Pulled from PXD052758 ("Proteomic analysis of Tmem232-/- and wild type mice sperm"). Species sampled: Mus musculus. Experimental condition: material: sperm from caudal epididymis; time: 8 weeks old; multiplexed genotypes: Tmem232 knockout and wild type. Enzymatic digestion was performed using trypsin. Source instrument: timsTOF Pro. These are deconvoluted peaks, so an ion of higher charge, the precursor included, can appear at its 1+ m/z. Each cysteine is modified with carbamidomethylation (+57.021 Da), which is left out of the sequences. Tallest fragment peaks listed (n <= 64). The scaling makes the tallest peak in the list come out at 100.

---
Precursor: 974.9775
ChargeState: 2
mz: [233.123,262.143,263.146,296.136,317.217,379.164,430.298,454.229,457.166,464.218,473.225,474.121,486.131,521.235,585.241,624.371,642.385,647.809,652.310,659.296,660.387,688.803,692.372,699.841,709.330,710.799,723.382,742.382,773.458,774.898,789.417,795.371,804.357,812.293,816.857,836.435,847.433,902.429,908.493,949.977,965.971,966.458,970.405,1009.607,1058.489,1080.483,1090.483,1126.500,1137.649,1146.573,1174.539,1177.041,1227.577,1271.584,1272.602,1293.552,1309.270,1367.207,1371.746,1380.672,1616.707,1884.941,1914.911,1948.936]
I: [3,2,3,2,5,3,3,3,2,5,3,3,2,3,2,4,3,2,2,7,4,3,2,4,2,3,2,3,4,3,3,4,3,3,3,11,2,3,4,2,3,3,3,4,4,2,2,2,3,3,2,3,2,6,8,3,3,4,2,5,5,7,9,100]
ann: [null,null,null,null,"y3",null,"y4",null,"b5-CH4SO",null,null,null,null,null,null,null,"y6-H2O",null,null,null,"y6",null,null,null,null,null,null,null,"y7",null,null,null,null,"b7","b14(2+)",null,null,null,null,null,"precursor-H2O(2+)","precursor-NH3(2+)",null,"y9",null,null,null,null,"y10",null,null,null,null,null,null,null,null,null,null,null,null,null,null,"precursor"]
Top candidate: GSNDM(+15.99)QYQHVIETLIGK
Confidence in the match: good, 90%
Molecular formula: C83H133N23O29S | Calculated monoisotopic mass: 1947.9360 Da | Share of listed intensity explained: 44% | Bond coverage: 6 of 16 | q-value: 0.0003 | From protein: T-complex protein 1 subunit epsilon (Cct5, P80316) | Position in protein: 497-513 | Measured neutral mass: 1947.940 Da